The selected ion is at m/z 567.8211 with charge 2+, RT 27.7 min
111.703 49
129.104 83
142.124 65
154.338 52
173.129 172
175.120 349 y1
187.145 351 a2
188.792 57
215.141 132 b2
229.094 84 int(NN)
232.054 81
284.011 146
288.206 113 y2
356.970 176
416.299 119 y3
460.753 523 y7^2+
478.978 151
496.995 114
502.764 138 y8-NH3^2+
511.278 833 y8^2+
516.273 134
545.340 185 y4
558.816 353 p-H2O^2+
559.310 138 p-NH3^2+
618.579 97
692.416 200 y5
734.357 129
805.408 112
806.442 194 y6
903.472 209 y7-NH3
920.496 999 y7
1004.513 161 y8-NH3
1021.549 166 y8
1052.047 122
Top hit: LTNNFEKLR
Probability: 0.99
Runners-up: none found
Mods: none
Elemental formula: C50H83N15O15
Calculated monoisotopic mass: 1133.6193 Da
Intensity explained: 75%
Bonds covered: 8 of 8
Measured neutral mass: 1133.628 Da

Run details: Species: Homo sapiens. Proteins were cut into peptides with trypsin. The fragments were produced by HCD.